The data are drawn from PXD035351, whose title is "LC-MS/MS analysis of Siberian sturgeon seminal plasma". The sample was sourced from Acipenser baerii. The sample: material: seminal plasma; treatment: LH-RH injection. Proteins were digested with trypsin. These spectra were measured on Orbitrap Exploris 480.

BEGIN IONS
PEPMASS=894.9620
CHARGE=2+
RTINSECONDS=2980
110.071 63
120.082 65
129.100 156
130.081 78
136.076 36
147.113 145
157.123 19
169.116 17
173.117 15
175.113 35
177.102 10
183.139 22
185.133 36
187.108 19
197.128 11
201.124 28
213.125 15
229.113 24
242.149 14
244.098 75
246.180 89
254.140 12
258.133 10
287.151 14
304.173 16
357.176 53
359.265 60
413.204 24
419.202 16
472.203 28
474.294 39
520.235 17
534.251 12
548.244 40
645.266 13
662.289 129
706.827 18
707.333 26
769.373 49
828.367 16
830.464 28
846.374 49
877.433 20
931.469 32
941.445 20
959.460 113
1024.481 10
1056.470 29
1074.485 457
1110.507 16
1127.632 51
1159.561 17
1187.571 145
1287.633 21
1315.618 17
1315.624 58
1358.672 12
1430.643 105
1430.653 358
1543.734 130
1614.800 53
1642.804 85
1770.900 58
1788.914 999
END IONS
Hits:
1. FRDENPSLDLQDLVK	uncertain
2. FRDENPSLDIQDLVK	uncertain
Peaks accounted for, assuming the first: 147.113: y1 | 246.180: y2 | 359.265: y3 | 474.294: y4 | 830.464: y7 | 1127.632: y10 | 304.173: b2 | 419.202: b3 | 548.244: b4 | 662.289: b5 | 846.374: b7 | 959.460: b8 | 1074.485: b9 | 1187.571: b10 | 1315.624: b11 | 1430.653: b12 | 1543.734: b13 | 1642.804: b14 | 287.151: b2-NH3 | 645.266: b5-NH3 | 828.367: b7-H2O | 941.445: b8-H2O | 1056.470: b9-H2O | 706.827: b12-H2O++ | 1287.633: a11 | 1788.914: precursor | 201.124: SL internal | 242.149: LQ internal | 357.176: DLQ internal | 413.204: PSLD internal | 472.203: DLQD internal | 120.082: imm. F | 707.333: b12-H2O++ M+1